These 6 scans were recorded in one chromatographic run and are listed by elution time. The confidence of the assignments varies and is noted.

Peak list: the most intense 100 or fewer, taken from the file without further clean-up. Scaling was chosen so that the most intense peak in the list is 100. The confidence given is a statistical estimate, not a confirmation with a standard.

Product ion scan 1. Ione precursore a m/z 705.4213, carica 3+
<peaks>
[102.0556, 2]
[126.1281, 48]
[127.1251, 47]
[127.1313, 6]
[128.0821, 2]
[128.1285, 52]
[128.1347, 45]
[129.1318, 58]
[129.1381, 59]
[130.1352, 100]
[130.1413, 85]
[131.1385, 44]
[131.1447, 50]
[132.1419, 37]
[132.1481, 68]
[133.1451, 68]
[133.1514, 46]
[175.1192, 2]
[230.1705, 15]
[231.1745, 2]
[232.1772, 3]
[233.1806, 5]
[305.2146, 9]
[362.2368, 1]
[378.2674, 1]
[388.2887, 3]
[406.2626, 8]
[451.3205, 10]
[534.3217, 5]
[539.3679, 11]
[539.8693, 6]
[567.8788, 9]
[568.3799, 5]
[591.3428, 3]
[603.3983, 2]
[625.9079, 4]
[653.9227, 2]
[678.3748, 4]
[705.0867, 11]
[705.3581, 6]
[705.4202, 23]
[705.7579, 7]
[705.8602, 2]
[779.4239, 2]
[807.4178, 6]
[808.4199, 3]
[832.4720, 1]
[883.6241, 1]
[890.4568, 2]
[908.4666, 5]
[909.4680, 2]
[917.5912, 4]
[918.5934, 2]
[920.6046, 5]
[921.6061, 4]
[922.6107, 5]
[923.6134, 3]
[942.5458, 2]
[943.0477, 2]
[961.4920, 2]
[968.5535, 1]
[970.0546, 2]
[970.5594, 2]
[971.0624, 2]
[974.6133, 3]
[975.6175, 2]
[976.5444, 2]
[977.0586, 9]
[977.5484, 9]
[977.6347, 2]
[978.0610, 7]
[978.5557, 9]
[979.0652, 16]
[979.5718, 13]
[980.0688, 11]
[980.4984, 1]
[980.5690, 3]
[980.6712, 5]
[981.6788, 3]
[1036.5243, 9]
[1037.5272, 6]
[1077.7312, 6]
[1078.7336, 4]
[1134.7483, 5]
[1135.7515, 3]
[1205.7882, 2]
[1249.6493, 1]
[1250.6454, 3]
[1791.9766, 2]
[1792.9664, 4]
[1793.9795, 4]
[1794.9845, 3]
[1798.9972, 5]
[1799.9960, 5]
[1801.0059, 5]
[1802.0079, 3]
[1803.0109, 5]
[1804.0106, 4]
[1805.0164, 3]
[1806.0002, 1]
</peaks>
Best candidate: (tmtpro)-TQGSETAGPPK(tmtpro)K(tmtpro) selected as M+1, 0.99
Explained intensity: 82% | Protein match: Surfeit locus protein 6 (SURF6, O75683)
Fragment assignments: 451.3205 y1 +K(tmtpro), 883.6241 y2 +K(tmtpro), 980.6712 y3 +P, 1077.7312 y4 +P, 539.3679 y4++, 1134.7483 y5 +G, 567.8788 y5++, 1205.7882 y6 +A, 603.3983 y6++, 653.9227 y7++ +T, 406.2626 b1 +(tmtpro)-T, 534.3217 b2 +Q, 591.3428 b3 +G, 678.3748 b4 +S, 807.4178 b5 +E, 908.4666 b6 +T, 1036.5243 b8 +AG, 890.4568 b6-H2O, 961.4920 b7-H2O, 378.2674 a1, 779.4239 a5, 705.0867 prec+++, 102.0556 immonium E, 305.2146 whole tag, 126.1281 reporter ion, 127.1251 reporter ion, 127.1313 reporter ion, 128.1285 reporter ion, 128.1347 reporter ion, 129.1318 reporter ion, 129.1381 reporter ion, 130.1352 reporter ion, 130.1413 reporter ion, 131.1385 reporter ion, 131.1447 reporter ion, 132.1419 reporter ion, 132.1481 reporter ion, 133.1451 reporter ion, 133.1514 reporter ion, 539.8693 y4++ 13C, 568.3799 y5++ 13C, 705.4202 prec+++ 13C, 705.7579 prec+++ 13C2, 808.4199 b5 13C, 909.4680 b6 13C, 981.6788 y3 13C, 1037.5272 b8 13C, 1078.7336 y4 13C, 1135.7515 y5 13C

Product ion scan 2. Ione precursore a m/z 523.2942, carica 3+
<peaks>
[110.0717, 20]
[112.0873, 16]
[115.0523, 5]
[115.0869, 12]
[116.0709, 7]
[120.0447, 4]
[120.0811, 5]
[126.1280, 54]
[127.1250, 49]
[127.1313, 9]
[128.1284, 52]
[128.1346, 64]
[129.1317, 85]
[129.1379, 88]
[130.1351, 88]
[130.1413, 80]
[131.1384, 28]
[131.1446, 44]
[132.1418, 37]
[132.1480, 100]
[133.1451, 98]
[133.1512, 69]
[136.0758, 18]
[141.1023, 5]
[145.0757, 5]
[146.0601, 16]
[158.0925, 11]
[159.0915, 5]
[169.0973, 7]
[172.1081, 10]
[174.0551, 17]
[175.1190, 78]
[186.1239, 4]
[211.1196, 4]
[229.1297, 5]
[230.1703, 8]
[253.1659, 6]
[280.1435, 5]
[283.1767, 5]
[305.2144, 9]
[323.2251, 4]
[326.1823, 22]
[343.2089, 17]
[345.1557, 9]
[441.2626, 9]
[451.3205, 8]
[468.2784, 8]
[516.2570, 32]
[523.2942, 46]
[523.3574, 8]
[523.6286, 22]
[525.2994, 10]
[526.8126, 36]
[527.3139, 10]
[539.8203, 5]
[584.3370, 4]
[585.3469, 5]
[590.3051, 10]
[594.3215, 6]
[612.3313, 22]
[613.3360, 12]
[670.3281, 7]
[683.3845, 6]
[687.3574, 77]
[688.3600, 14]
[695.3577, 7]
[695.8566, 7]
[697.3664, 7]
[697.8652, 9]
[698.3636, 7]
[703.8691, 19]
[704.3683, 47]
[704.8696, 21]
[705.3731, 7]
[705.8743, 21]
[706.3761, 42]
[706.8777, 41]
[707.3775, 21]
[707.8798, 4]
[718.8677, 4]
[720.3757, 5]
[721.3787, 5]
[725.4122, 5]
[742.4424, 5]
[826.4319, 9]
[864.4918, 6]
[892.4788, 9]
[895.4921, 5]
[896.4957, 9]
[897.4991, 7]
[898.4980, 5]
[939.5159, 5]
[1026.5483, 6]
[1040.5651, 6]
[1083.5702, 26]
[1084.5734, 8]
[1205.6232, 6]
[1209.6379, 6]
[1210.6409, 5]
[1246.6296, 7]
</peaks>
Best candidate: (tmtpro)-YGSLRPGW(kyn)PAR, 0.90
Error: +1.0 ppm | Explained intensity: 73% | Protein match: Myosin light chain kinase, smooth muscle (MYLK, Q15746)
Fragment assignments: 175.1190 y1 +R, 343.2089 y3 +PA, 172.1081 y3++, 590.3051 y5 +GW(kyn), 687.3574 y6 +P, 468.2784 b1 +(tmtpro)-Y, 525.2994 b2 +G, 612.3313 b3 +S, 725.4122 b4 +L, 441.2626 b5++ +R, 158.0925 y1-NH3, 229.1297 y2-NH3, 326.1823 y3-NH3, 516.2570 y4-NH3, 670.3281 y6-NH3, 826.4319 y7-NH3, 939.5159 y8-NH3, 1026.5483 y9-NH3, 1083.5702 y10-NH3, 594.3215 b3-H2O, 864.4918 b5-NH3, 584.3370 a3, 523.2942 prec+++, 141.1023 int PA-CO, 169.0973 int PA, 345.1557 int PGW(kyn), 112.0873 immonium R-NH3, 136.0758 immonium Y, 159.0915 immonium W, 305.2144 whole tag, 126.1280 reporter ion, 127.1250 reporter ion, 127.1313 reporter ion, 128.1284 reporter ion, 128.1346 reporter ion, 129.1317 reporter ion, 129.1379 reporter ion, 130.1351 reporter ion, 130.1413 reporter ion, 131.1384 reporter ion, 131.1446 reporter ion, 132.1418 reporter ion, 132.1480 reporter ion, 133.1451 reporter ion, 133.1512 reporter ion, 523.6286 prec+++ 13C, 613.3360 b3 13C, 688.3600 y6 13C, 1084.5734 y10-NH3 13C

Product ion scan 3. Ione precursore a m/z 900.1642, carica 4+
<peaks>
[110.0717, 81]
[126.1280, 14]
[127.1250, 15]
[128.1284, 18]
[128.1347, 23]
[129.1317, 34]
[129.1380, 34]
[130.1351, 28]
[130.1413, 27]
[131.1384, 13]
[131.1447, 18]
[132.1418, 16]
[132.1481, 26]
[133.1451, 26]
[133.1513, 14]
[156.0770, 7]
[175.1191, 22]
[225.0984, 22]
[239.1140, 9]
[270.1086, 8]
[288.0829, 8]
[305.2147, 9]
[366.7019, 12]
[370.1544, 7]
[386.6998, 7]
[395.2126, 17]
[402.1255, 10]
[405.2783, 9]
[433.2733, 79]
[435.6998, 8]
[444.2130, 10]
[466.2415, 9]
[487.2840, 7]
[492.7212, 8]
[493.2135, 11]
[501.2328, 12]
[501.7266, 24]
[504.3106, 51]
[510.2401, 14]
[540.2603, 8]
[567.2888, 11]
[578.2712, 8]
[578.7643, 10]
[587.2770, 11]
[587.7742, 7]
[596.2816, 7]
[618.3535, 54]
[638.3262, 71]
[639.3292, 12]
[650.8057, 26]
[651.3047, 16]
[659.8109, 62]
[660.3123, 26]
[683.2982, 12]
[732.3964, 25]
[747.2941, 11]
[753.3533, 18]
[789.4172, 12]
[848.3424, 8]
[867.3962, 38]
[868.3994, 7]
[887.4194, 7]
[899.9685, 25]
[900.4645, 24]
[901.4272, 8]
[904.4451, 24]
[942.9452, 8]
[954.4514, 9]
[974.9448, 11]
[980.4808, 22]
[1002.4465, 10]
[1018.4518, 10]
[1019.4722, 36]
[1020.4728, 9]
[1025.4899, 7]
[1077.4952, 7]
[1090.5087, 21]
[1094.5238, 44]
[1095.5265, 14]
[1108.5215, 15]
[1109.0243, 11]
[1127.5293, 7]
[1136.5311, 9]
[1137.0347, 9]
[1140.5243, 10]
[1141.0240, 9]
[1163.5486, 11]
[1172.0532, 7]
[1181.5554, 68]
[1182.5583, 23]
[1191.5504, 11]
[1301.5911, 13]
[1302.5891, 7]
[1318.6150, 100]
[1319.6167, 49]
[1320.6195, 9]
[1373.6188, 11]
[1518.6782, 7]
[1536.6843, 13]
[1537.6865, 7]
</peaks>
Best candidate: (tmtpro)-QANNGDDATAGLTHMM(ox)IW(diox)HSNLNDATYQR, 0.55; or (tmtpro)-QANNGDDATAGLTHM(ox)MIW(diox)HSNLNDATYQR, 0.35
Protein match: Nucleoprotein (NP, A0A516TQ93)
Fragment assignments under the best match: 175.1191 y1 +R, 466.2415 y3 +YQ, 567.2888 y4 +T, 638.3262 y5 +A, 753.3533 y6 +D, 867.3962 y7 +N, 980.4808 y8 +L, 1094.5238 y9 +N, 1181.5554 y10 +S, 1318.6150 y11 +H, 659.8109 y11++, 1536.6843 y12 +W(diox), 433.2733 b1 +(tmtpro)-Q, 504.3106 b2 +A, 618.3535 b3 +N, 732.3964 b4 +N, 789.4172 b5 +G, 904.4451 b6 +D, 1019.4722 b7 +D, 1090.5087 b8 +A, 1191.5504 b9 +T, 974.9448 b16++, 1140.5243 b18++ +IW(diox), 1077.4952 y9-NH3, 1163.5486 y10-H2O, 650.8057 y11-H2O++, 1518.6782 y12-H2O, 487.2840 b2-NH3, 887.4194 b6-NH3, 1002.4465 b7-NH3, 405.2783 a1, 225.0984 int HS, 239.1140 int TH, 288.0829 int GDD, 370.1544 int THM, 402.1255 int NGDD, 110.0717 immonium H, 305.2147 whole tag, 126.1280 reporter ion, 127.1250 reporter ion, 128.1284 reporter ion, 128.1347 reporter ion, 129.1317 reporter ion, 129.1380 reporter ion, 130.1351 reporter ion, 130.1413 reporter ion, 131.1384 reporter ion, 131.1447 reporter ion, 132.1418 reporter ion, 132.1481 reporter ion, 133.1451 reporter ion, 133.1513 reporter ion, 639.3292 y5 13C, 651.3047 y11-H2O++ 13C, 660.3123 y11++ 13C, 868.3994 y7 13C, 1020.4728 b7 13C, 1095.5265 y9 13C, 1141.0240 b18++ 13C, 1182.5583 y10 13C, 1319.6167 y11 13C, 1320.6195 y11 13C2, 1537.6865 y12 13C

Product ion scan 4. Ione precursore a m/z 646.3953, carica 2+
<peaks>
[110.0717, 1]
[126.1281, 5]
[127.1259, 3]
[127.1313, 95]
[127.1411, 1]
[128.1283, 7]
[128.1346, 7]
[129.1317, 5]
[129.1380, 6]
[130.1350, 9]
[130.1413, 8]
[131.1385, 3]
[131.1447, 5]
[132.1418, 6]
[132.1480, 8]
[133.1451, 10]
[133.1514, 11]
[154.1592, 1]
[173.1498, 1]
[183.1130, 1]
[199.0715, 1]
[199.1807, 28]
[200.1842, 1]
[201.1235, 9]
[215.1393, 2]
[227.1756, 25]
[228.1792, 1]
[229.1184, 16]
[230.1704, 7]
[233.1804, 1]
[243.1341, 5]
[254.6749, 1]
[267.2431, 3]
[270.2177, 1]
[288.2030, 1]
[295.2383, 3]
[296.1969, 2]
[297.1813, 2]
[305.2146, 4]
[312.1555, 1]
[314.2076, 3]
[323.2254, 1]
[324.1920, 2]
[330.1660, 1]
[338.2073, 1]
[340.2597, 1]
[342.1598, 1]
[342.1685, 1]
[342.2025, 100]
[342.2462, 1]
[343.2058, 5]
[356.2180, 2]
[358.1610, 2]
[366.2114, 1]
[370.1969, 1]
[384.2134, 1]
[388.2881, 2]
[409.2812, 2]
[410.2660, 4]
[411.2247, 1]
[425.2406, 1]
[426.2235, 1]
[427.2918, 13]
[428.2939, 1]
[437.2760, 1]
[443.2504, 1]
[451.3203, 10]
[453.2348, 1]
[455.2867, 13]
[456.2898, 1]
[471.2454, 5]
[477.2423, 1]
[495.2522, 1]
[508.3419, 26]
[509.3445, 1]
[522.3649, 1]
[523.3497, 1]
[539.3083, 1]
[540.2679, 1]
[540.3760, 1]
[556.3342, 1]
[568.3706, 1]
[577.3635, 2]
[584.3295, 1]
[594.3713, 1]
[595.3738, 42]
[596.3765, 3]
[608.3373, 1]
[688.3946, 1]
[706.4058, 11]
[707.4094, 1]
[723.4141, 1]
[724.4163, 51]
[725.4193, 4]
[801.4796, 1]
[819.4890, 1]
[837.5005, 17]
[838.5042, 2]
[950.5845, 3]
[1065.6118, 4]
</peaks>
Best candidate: ILDLIESGK(tmtpro), 0.99
Error: +3.2 ppm | Explained intensity: 92% | Protein match: Aldehyde dehydrogenase 1A1 (ALDH1A1, P00352)
Fragment assignments: 451.3203 y1 +K(tmtpro), 508.3419 y2 +G, 595.3738 y3 +S, 724.4163 y4 +E, 837.5005 y5 +I, 950.5845 y6 +L, 1065.6118 y7 +D, 227.1756 b2 +IL, 342.2025 b3 +D, 455.2867 b4 +L, 568.3706 b5 +I, 577.3635 y3-H2O, 706.4058 y4-H2O, 819.4890 y5-H2O, 324.1920 b3-H2O, 437.2760 b4-H2O, 199.1807 a2, 314.2076 a3, 427.2918 a4, 540.3760 a5, 201.1235 int LD-CO, 215.1393 int IE-CO, 229.1184 int LD, 243.1341 int IE, 312.1555 int IES-H2O, 330.1660 int IES, 338.2073 int LIE-H2O, 356.2180 int LIE, 443.2504 int LIES, 471.2454 int DLIE, 305.2146 whole tag, 126.1281 reporter ion, 127.1259 reporter ion, 127.1313 reporter ion, 128.1283 reporter ion, 128.1346 reporter ion, 129.1317 reporter ion, 129.1380 reporter ion, 130.1350 reporter ion, 130.1413 reporter ion, 131.1385 reporter ion, 131.1447 reporter ion, 132.1418 reporter ion, 132.1480 reporter ion, 133.1451 reporter ion, 133.1514 reporter ion, 200.1842 a2 13C, 228.1792 b2 13C, 343.2058 b3 13C, 428.2939 a4 13C, 456.2898 b4 13C, 509.3445 y2 13C, 596.3765 y3 13C, 707.4094 y4-H2O 13C, 725.4193 y4 13C, 838.5042 y5 13C

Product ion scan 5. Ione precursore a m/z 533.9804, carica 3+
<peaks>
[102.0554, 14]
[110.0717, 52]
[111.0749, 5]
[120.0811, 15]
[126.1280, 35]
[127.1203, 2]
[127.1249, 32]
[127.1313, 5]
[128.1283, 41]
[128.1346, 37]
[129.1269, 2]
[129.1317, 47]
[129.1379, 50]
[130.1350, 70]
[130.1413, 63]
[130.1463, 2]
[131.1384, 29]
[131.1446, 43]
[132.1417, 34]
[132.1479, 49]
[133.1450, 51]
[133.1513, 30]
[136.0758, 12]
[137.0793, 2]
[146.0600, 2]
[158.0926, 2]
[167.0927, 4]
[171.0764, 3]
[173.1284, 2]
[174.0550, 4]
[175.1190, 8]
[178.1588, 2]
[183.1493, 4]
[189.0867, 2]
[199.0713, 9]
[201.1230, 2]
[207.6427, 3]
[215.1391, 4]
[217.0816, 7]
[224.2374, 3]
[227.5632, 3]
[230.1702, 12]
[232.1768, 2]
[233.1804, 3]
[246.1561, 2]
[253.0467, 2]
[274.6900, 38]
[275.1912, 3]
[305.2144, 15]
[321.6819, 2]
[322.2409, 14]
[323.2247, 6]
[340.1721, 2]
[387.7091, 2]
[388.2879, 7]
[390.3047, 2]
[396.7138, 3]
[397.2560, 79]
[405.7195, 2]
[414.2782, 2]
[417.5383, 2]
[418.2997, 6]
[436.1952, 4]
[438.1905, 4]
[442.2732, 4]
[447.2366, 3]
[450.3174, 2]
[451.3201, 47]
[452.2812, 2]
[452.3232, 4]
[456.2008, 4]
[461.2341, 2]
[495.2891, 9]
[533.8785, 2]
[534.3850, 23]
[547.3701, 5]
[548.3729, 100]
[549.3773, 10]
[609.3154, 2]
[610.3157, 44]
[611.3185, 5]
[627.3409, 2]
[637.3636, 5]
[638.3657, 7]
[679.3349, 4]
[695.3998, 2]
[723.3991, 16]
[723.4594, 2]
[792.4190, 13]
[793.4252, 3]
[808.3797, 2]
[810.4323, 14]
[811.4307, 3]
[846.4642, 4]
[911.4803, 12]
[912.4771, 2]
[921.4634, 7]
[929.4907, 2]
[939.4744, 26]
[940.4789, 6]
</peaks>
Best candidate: (tmtpro)-W(kyn)DLSELPK(tmtpro), 0.90
Error: +1.8 ppm | Explained intensity: 74% | Protein match: Probable ATP-dependent RNA helicase DDX17 (DDX17, Q92841)
Fragment assignments: 451.3201 y1 +K(tmtpro), 548.3729 y2 +P, 274.6900 y2++, 495.2891 b1 +(tmtpro)-W(kyn), 610.3157 b2 +D, 723.3991 b3 +L, 810.4323 b4 +S, 939.4744 b5 +E, 792.4190 b4-H2O, 921.4634 b5-H2O, 695.3998 a3, 911.4803 a5, 173.1284 int LS-CO, 189.0867 int SE-CO, 199.0713 int SE-H2O, 201.1230 int LS, 217.0816 int SE, 102.0554 immonium E, 305.2144 whole tag, 126.1280 reporter ion, 127.1203 reporter ion, 127.1249 reporter ion, 127.1313 reporter ion, 128.1283 reporter ion, 128.1346 reporter ion, 129.1269 reporter ion, 129.1317 reporter ion, 129.1379 reporter ion, 130.1350 reporter ion, 130.1413 reporter ion, 130.1463 reporter ion, 131.1384 reporter ion, 131.1446 reporter ion, 132.1417 reporter ion, 132.1479 reporter ion, 133.1450 reporter ion, 133.1513 reporter ion, 275.1912 y2++ 13C, 452.3232 y1 13C, 549.3773 y2 13C, 611.3185 b2 13C, 793.4252 b4-H2O 13C, 811.4307 b4 13C, 912.4771 a5 13C, 940.4789 b5 13C

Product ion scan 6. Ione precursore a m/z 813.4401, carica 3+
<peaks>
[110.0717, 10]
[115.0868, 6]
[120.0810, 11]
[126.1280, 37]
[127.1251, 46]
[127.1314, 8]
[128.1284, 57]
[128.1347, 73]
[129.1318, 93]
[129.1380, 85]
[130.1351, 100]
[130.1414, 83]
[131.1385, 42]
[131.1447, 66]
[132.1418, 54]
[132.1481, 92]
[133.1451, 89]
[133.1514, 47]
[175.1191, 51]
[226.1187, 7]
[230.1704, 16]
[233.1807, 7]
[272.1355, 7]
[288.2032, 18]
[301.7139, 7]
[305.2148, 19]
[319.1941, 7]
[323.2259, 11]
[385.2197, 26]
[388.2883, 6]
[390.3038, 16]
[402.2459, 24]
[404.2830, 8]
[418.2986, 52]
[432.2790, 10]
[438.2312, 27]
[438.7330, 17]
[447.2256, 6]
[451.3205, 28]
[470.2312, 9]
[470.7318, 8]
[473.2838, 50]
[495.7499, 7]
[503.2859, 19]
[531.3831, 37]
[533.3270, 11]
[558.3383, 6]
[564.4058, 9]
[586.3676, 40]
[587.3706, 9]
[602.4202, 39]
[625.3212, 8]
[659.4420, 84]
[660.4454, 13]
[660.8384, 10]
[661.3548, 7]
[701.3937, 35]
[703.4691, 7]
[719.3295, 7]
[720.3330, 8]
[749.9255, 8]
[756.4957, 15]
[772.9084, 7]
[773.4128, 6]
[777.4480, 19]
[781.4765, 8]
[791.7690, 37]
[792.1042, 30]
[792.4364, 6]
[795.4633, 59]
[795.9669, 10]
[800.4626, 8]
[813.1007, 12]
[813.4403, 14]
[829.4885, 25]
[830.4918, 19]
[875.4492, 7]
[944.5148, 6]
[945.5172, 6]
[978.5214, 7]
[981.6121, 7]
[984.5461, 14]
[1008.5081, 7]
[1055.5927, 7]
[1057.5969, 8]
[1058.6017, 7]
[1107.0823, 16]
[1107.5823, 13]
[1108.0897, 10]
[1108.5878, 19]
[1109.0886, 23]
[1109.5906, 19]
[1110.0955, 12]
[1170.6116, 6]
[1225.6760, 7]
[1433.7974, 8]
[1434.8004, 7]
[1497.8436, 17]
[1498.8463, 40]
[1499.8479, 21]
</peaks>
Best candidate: (tmtpro)-SM(ox)ERDPPFVLDASLGVINR selected as M+2, 0.85
Explained intensity: 54% | Protein match: Phosphatidylinositol-3,5-bisphosphate 3-phosphatase MTMR2 (MTMR2, Q13614)
Fragment assignments: 175.1191 y1 +R, 402.2459 y3 +IN, 558.3383 y5 +GV, 829.4885 y8 +ASL, 944.5148 y9 +D, 1057.5969 y10 +L, 1497.8436 y14, 470.2312 b5++, 272.1355 y2-NH3, 385.2197 y3-NH3, 875.4492 b5-CH4SO, 120.0810 immonium F, 305.2148 whole tag, 126.1280 reporter ion, 127.1251 reporter ion, 127.1314 reporter ion, 128.1284 reporter ion, 128.1347 reporter ion, 129.1318 reporter ion, 129.1380 reporter ion, 130.1351 reporter ion, 130.1414 reporter ion, 131.1385 reporter ion, 131.1447 reporter ion, 132.1418 reporter ion, 132.1481 reporter ion, 133.1451 reporter ion, 133.1514 reporter ion, 470.7318 b5++ 13C, 830.4918 y8 13C, 945.5172 y9 13C, 1058.6017 y10 13C, 1498.8463 y14 13C, 1499.8479 y14 13C2

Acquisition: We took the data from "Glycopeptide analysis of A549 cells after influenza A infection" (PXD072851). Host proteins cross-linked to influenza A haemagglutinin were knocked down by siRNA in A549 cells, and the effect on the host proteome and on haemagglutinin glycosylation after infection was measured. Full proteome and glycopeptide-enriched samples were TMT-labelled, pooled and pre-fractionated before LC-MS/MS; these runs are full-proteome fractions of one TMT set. The sample: organism: Homo sapiens; influenza A virus; strain: A549; material: cells; fraction: F14. Proteins were digested with trypsin. Method used for fragmentation: HCD.